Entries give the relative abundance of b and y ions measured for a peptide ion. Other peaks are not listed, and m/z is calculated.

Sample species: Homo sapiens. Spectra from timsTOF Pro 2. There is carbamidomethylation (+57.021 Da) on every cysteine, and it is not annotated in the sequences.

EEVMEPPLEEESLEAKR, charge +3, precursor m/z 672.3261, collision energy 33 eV
mz: 699.367, int: 100 <y12++>
mz: 703.410, int: 81 <y6>
mz: 650.841, int: 54 <y11++>
mz: 878.943, int: 50 <y15++>
mz: 829.409, int: 49 <y14++>
mz: 303.214, int: 48 <y2>
mz: 1397.727, int: 46 <y12>
mz: 961.495, int: 45 <y8>
mz: 545.772, int: 29 <y9++>
mz: 1090.537, int: 27 <y9>
mz: 503.294, int: 25 <y4>
mz: 259.092, int: 12 <b2>
mz: 1300.674, int: 11 <y11>
mz: 1203.622, int: 10 <y10>

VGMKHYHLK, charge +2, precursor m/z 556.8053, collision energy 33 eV
mz: 560.319, int: 100 <y4>
mz: 397.256, int: 72 <y3>
mz: 853.414, int: 65 <b7>
mz: 1013.535, int: 46 <y8>
mz: 697.378, int: 45 <y5>
mz: 260.197, int: 43 <y2>
mz: 956.513, int: 40 <y7>
mz: 416.233, int: 33 <b4>
mz: 716.355, int: 12 <b6>
mz: 825.473, int: 11 <y6>

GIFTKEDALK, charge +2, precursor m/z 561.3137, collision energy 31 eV
mz: 804.446, int: 100 <y7>
mz: 951.515, int: 100 <y8>
mz: 791.393, int: 96 <b7>
mz: 575.304, int: 90 <y5>
mz: 446.261, int: 69 <y4>
mz: 419.229, int: 55 <b4>
mz: 703.398, int: 33 <y6>